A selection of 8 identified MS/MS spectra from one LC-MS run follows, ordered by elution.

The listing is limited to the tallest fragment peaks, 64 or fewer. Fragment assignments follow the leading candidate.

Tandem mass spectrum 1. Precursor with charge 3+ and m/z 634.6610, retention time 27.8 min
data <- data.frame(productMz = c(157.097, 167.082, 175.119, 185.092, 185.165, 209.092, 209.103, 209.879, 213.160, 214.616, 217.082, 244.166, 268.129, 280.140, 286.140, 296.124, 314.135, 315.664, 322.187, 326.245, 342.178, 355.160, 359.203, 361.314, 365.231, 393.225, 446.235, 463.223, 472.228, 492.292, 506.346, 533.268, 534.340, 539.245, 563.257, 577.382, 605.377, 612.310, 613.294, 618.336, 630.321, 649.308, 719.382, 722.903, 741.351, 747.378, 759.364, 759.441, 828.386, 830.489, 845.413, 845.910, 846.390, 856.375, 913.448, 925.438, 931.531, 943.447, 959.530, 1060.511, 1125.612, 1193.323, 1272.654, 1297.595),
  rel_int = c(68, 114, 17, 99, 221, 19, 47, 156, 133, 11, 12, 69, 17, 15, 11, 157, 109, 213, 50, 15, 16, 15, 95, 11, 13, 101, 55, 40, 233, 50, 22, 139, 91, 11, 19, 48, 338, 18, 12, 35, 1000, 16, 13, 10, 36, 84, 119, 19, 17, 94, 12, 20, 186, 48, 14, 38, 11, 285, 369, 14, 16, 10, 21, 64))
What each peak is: internal PS-28 = 157.097 | internal PS-18 = 167.082 | y1 = 175.119 | internal PS = 185.092 | a2 = 185.165 | internal AH = 209.103 | b2 = 213.160 | y4-18(2+) = 214.616 | internal SE = 217.082 | internal AHA = 280.140 | internal EPS-18 = 296.124 | internal EPS = 314.135 | y6(2+) = 315.664 | internal LAH = 322.187 | b3 = 326.245 | y3-17 = 342.178 | internal PGAE = 355.160 | y3 = 359.203 | internal LAHA = 393.225 | y4 = 446.235 | y9-18(2+) = 463.223 | y9(2+) = 472.228 | a5 = 506.346 | y5 = 533.268 | b5 = 534.340 | internal PGAEPS = 539.245 | y11-18(2+) = 563.257 | a6 = 577.382 | b6 = 605.377 | y6-18 = 612.310 | y6-17 = 613.294 | y6 = 630.321 | y13(2+) = 649.308 | y7-18 = 741.351 | y7 = 759.364 | y8-18 = 828.386 | b9 = 830.489 | y17(2+) = 845.413 | y17(2+) iso1 = 845.910 | y8 = 846.390 | y9-18 = 925.438 | a10 = 931.531 | y9 = 943.447 | b10 = 959.530 | b12-18 = 1125.612 | b13 = 1272.654 | y13 = 1297.595
Match: IVLAHAPGAEPSEPSSPSR, 99%
Protein match: NarL subfamily (sll0921, P74298)
Protein positions: 136-154
Species: Synechocystis sp.

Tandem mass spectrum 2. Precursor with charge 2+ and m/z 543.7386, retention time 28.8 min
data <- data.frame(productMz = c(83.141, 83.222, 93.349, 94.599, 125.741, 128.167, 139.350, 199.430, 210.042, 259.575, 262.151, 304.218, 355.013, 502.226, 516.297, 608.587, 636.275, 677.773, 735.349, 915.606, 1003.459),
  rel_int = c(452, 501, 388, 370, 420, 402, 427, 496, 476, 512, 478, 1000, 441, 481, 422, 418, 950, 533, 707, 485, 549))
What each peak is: y2 = 262.151 | y6 = 636.275 | y7 = 735.349
Match: FGM[Oxidation]VMGADSR, 90%
Protein match: Sll0069 protein (sll0069, Q55137)
Protein positions: 11-20
Species: Synechocystis sp.

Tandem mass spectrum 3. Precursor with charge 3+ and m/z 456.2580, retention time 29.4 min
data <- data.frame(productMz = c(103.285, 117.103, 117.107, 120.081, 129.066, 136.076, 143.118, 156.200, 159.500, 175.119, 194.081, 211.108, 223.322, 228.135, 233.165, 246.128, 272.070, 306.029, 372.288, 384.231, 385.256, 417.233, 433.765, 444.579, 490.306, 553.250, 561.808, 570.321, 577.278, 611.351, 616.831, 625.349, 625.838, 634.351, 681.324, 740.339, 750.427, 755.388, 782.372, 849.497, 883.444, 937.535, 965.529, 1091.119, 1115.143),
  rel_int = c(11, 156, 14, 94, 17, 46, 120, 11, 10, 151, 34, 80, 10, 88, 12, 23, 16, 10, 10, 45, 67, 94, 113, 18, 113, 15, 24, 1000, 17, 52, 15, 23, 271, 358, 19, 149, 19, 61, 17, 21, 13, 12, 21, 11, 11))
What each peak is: y1 = 175.119 | b2-17 = 211.108 | b2 = 228.135 | y6(2+) = 384.231 | y3 = 385.256 | y7(2+) = 433.765 | y8(2+) = 490.306 | y9-17(2+) = 561.808 | y9(2+) = 570.321 | y5 = 611.351 | y10-18(2+) = 625.349 | y10-17(2+) = 625.838 | y10(2+) = 634.351 | y6-17 = 750.427 | y7-17 = 849.497
Match: VQC[Carbamidomethyl]LVRPEPLR, 99%
Protein match: Slr2122 protein (slr2122, P73989)
Protein positions: 69-79
Species: Synechocystis sp.

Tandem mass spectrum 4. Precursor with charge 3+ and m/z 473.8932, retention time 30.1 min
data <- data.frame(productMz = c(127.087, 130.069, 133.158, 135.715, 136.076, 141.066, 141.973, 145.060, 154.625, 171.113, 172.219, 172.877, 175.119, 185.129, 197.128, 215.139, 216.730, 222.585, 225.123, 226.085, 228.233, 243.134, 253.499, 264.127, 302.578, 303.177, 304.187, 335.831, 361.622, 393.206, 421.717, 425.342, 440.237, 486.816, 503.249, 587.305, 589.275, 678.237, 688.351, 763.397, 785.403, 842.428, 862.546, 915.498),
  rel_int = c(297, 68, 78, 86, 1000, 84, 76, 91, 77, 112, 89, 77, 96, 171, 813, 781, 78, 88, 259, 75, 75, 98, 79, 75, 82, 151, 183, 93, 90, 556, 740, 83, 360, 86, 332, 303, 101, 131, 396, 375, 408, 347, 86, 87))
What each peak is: Imm-Y = 136.076 | internal LG = 171.113 | y1 = 175.119 | a2 = 215.139 | b2-18 = 225.123 | b2 = 243.134 | y2 = 303.177 | y6(2+) = 393.206 | y7(2+) = 421.717 | y3 = 440.237 | y8(2+) = 503.249 | y4 = 587.305 | y10(2+) = 589.275 | y5 = 688.351 | y6 = 785.403 | y7 = 842.428
Match: ELGDYGPTFHQR, 99%
Protein match: UDP-N-acetylmuramoyl-tripeptide--D-alanyl-D-alanine ligase (murF, P45450)
Protein positions: 361-372
Species: Synechocystis sp.

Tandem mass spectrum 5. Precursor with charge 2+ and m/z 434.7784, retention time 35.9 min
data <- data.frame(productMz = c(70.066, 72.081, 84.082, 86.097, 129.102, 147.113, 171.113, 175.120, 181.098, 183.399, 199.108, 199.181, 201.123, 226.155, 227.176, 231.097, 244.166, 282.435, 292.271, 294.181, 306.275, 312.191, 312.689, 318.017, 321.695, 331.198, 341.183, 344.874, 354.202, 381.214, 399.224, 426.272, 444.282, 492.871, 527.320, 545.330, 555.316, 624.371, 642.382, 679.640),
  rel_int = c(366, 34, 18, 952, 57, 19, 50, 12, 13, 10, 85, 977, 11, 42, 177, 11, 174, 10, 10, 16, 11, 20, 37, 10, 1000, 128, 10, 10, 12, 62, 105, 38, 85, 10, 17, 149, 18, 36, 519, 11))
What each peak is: Imm-P = 70.066 | Imm-K-17 = 84.082 | Imm-L/I = 86.097 | y1-18 = 129.102 | y1 = 147.113 | internal PT-28 = 171.113 | internal PT-18 = 181.098 | internal PT = 199.108 | a2 = 199.181 | internal LS = 201.123 | y2-18 = 226.155 | b2 = 227.176 | y2 = 244.166 | internal IPT-18 = 294.181 | internal IPT = 312.191 | y6-18(2+) = 312.689 | y6(2+) = 321.695 | y3 = 331.198 | internal PTLS = 399.224 | y4-18 = 426.272 | y4 = 444.282 | y5-18 = 527.320 | y5 = 545.330 | y6-18 = 624.371 | y6 = 642.382
Match: LIPTLSPK, 99%
Protein match: Sll0524 protein (sll0524, Q55521)
Protein positions: 286-293
Species: Synechocystis sp.

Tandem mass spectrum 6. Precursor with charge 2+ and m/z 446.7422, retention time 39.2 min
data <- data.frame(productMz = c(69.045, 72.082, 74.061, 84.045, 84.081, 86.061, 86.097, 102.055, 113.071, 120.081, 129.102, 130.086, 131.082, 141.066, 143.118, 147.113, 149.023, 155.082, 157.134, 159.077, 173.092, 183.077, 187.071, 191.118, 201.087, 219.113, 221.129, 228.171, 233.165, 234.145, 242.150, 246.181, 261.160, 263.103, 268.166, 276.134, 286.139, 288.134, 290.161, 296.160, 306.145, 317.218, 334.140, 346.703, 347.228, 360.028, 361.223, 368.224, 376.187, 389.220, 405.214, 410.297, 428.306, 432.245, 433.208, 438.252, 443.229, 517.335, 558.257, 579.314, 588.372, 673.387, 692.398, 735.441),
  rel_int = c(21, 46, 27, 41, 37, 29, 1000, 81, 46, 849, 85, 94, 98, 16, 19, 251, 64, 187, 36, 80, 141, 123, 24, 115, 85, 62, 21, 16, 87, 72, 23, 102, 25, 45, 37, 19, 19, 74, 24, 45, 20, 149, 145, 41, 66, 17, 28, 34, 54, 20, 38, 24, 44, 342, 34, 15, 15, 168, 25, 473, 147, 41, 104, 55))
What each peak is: Imm-V = 72.082 | Imm-E-18 = 84.045 | Imm-K-17 = 84.081 | Imm-L/I = 86.097 | a1 = 102.055 | Imm-F = 120.081 | y1-18 = 129.102 | y1-17 = 130.086 | y1 = 147.113 | internal DA-28 = 159.077 | a2 = 173.092 | b2-18 = 183.077 | internal DA = 187.071 | b2 = 201.087 | y2-18 = 228.171 | internal LF-28 = 233.165 | y2 = 246.181 | internal LF = 261.160 | internal FD = 263.103 | internal DAV = 286.139 | y5(2+) = 290.161 | b3-18 = 296.160 | y3 = 317.218 | internal FDA = 334.140 | y6(2+) = 346.703 | internal LFD = 376.187 | y4 = 432.245 | internal FDAV = 433.208 | b4-18 = 443.229 | b5-18 = 558.257 | y5 = 579.314 | y6 = 692.398
Match: EALFDAVK, 99%
Protein match: Argininosuccinate lyase (argH, P73257)
Protein positions: 327-334
Species: Synechocystis sp.

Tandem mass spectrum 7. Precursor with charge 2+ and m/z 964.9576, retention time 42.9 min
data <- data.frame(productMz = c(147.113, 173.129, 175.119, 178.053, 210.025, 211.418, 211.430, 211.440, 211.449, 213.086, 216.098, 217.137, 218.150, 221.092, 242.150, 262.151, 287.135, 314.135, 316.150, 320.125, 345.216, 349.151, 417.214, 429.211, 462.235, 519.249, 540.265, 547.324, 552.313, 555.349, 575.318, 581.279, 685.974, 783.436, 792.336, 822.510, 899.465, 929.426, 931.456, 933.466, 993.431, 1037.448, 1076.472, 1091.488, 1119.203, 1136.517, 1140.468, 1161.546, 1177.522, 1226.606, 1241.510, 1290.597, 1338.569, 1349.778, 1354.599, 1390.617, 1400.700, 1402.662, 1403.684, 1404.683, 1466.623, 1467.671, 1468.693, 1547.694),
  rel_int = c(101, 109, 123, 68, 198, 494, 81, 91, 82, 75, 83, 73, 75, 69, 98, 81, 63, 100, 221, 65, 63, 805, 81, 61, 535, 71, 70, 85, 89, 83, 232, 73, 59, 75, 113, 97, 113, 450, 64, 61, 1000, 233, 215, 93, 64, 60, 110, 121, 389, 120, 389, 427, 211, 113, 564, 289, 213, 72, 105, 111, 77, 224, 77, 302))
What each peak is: y1 = 175.119 | b2 = 221.092 | y2-17 = 287.135 | b3 = 349.151 | b4 = 462.235 | y4 = 519.249 | a5 = 547.324 | b5 = 575.318 | y8-64 = 929.426 | y8 = 993.431 | y9-64 = 1076.472 | y9 = 1140.468 | y10-64 = 1177.522 | y10 = 1241.510 | y11-64 = 1290.597 | y11 = 1354.599 | y12-64 = 1403.684 | y12-64 iso1 = 1404.683 | y12 = 1467.671
Match: GYQLILTM[Oxidation]PETM[Oxidation]SQER, 99%
Protein match: Cysteine synthase (cysK, P73410)
Protein positions: 90-105
Species: Synechocystis sp.

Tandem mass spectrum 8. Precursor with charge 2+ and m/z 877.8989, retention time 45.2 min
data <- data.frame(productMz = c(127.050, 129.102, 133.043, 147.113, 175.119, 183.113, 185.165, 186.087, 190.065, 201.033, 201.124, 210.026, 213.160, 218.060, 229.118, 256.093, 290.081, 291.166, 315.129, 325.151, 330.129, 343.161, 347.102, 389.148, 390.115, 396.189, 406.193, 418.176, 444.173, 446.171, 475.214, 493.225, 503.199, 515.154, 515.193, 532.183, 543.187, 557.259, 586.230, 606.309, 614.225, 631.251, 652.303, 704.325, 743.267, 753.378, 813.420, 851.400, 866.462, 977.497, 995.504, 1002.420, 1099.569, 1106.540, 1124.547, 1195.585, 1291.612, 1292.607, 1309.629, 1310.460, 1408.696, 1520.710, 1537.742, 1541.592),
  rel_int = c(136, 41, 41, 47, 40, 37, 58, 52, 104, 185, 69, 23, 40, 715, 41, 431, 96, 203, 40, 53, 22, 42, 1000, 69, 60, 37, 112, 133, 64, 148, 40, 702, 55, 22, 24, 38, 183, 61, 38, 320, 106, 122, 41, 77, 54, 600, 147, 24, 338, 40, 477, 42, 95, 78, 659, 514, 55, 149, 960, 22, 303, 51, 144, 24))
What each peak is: y1-18 = 129.102 | Imm-C(cam) = 133.043 | y1 = 147.113 | internal IS-18 = 183.113 | internal NA = 186.087 | a2 = 190.065 | internal IS = 201.124 | b2 = 218.060 | internal EV = 229.118 | internal C[Carbamidomethyl]E = 290.081 | y3 = 291.166 | internal NAE = 315.129 | internal EVN-18 = 325.151 | internal AEE = 330.129 | internal EVN = 343.161 | b3 = 347.102 | internal C[Carbamidomethyl]EV = 389.148 | y4 = 406.193 | a4 = 418.176 | internal NAEE = 444.173 | b4 = 446.171 | y5-18 = 475.214 | y5 = 493.225 | b5-17 = 543.187 | y6 = 606.309 | b6-17 = 614.225 | b6 = 631.251 | b7-17 = 743.267 | y7 = 753.378 | y8 = 866.462 | y9-18 = 977.497 | y9 = 995.504 | b9 = 1002.420 | y10-18 = 1106.540 | y10 = 1124.547 | y11 = 1195.585 | y12-18 = 1291.612 | y12-17 = 1292.607 | y12 = 1309.629 | y13 = 1408.696 | y14-17 = 1520.710 | y14 = 1537.742
Match: GC[Carbamidomethyl]EVNAEEIFISDGSK, 99%
Protein match: LL-diaminopimelate aminotransferase (dapL, Q55828)
Protein positions: 94-109
Species: Synechocystis sp.

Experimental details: Organism(s): Synechocystis sp. PCC 6803 substr. GT-I. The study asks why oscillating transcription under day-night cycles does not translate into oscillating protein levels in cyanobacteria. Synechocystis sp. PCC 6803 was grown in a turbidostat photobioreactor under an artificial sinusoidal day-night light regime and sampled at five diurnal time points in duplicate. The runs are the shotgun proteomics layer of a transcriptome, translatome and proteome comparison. Sample conditions: strain: PCC 6803 substrain GT-I; material: cells; medium: BG-11; setting: turbidostat photobioreactor, artificial day-night light regime, 7% CO2. Digestion was done with trypsin. Mass spectrometer: Q Exactive HF. Fragmentation method: HCD.